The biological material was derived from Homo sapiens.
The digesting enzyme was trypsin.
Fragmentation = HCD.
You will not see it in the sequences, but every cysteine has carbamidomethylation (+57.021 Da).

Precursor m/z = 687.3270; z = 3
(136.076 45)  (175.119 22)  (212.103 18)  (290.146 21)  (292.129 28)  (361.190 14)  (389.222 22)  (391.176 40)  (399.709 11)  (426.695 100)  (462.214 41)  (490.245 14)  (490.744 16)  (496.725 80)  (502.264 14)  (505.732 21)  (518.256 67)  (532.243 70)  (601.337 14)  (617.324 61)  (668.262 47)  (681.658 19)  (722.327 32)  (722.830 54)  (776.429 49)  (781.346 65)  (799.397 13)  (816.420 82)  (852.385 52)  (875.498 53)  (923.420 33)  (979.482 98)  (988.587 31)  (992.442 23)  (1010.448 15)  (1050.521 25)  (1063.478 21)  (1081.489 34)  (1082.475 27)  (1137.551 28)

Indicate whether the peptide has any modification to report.
No, none to report.

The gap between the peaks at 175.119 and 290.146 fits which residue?
The difference is 115.027, which corresponds to aspartate (D), residue mass 115.027.

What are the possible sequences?
HASQDELAASAYQAVEVDR
How sure: confident

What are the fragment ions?
175.119 (y1+), 290.146 (y2+), 518.256 (y4+), 617.324 (y5+), 816.420 (y7+), 979.482 (y8+), 490.245 (y8++), 1050.521 (y9+), 1137.551 (y10+), 668.262 (b6+), 781.346 (b7+), 391.176 (b7++), 852.385 (b8+), 426.695 (b8++), 923.420 (b9+), 462.214 (b9++), 1010.448 (b10+), 505.732 (b10++), 1081.489 (b11+), 722.327 (b14++), 799.397 (y7-NH3+), 399.709 (y7-H2O++), 992.442 (b10-H2O+), 496.725 (b10-H2O++), 1063.478 (b11-H2O+), 532.243 (b11-H2O++), 292.129 (internal YQ), 136.076 (immonium Y), 490.744 (y8++ isotope), 722.830 (b14++ isotope)